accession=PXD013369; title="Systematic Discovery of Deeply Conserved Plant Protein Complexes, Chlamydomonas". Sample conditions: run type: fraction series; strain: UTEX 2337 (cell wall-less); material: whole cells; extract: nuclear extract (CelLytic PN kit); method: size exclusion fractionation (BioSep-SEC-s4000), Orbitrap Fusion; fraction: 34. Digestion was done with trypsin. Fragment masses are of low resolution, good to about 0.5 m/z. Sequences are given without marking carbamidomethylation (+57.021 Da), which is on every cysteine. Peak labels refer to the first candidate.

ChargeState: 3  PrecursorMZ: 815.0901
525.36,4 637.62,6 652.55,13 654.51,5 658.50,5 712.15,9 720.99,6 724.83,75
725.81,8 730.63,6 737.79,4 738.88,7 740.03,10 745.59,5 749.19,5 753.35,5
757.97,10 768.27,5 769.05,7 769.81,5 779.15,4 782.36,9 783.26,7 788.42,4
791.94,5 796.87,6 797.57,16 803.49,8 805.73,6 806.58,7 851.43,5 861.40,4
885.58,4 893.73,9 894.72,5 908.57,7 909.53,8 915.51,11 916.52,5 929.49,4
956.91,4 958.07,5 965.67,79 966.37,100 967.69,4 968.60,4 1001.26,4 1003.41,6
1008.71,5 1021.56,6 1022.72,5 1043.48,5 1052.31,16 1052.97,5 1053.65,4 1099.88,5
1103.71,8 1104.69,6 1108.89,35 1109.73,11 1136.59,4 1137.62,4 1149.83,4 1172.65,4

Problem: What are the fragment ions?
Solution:
- 658.50: b6
- 712.15: b13 2+
- 757.97: y13 2+
- 782.36: y21 3+
- 851.43: y7
- 893.73: y16 2+ or b17-NH3 2+
- 908.57: y8
- 929.49: b9
- 1021.56: y9
- 1022.72: y9 13C
- 1052.31: y19 2+
- 1108.89: y20 2+
- 1136.59: y10
- 1172.65: y21 2+

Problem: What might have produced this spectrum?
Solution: VKLSTEGVDKIHDLGPLSDYEK
Probability correct: 0.99
Next best: none

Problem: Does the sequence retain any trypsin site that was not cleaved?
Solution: Cleavage was missed after K2 and K10, for a total of 2.

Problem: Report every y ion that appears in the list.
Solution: y7, y8, y9, y10, y13, y19, y20 and y21.

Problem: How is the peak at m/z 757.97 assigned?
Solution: Ion y13 2+ is the peak at m/z 757.97: the last 13 residues (KIHDLGPLSDYEK), charge 2+.

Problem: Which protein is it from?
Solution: Malate dehydrogenase, mitochondrial (Q42686), residues 328 to 349 (not unique: other genes encoding it, 1).